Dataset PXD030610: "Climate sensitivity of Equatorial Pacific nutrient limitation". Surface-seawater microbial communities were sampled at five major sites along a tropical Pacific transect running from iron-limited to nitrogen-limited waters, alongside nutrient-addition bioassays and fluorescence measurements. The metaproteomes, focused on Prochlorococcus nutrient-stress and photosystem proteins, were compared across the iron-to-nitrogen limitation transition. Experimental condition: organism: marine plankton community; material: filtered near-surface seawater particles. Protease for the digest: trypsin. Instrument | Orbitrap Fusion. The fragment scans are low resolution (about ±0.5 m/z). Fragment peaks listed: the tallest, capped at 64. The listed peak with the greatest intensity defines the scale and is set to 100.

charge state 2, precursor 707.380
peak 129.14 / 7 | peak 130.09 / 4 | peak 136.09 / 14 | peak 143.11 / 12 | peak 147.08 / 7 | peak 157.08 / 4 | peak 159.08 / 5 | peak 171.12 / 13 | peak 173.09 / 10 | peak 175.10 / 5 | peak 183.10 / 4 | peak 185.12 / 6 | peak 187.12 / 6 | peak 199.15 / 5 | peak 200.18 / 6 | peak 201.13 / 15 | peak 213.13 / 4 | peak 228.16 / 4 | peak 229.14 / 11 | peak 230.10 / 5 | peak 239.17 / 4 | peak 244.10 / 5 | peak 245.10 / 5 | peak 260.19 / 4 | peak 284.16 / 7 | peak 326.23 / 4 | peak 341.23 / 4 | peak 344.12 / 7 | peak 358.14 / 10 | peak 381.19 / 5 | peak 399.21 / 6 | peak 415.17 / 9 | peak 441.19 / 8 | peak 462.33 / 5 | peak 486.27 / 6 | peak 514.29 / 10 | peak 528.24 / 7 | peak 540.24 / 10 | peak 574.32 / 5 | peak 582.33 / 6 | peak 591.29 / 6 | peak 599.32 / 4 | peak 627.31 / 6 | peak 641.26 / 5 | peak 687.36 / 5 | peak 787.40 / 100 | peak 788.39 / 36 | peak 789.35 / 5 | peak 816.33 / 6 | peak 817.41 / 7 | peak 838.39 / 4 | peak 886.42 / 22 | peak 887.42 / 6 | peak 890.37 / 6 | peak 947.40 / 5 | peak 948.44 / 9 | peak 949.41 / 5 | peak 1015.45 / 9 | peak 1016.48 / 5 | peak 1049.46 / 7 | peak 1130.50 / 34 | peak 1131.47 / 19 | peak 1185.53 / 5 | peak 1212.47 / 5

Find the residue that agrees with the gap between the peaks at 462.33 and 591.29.
The interval measures 128.96 and matches glutamate (E), residue mass 129.04.

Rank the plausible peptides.
GLIDEVPVEDVTK - 99%

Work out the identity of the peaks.
- y1-H2O, 129.14
- a2, 143.11
- y1, 147.08
- b2, 171.12
- b3, 284.16
- b4-H2O, 381.19
- b4, 399.21
- y4, 462.33
- b5, 528.24
- y5-NH3, 574.32
- y5, 591.29
- a6, 599.32
- b6, 627.31
- y7, 787.40
- y7 isotope, 788.39
- y8, 886.42
- y8 isotope, 887.42
- y9, 1015.45
- y9 isotope, 1016.48
- b10-H2O, 1049.46
- y10, 1130.50
- y10 isotope, 1131.47

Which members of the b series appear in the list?
b2, b3, b4, b5 and b6.

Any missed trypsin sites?
It has none.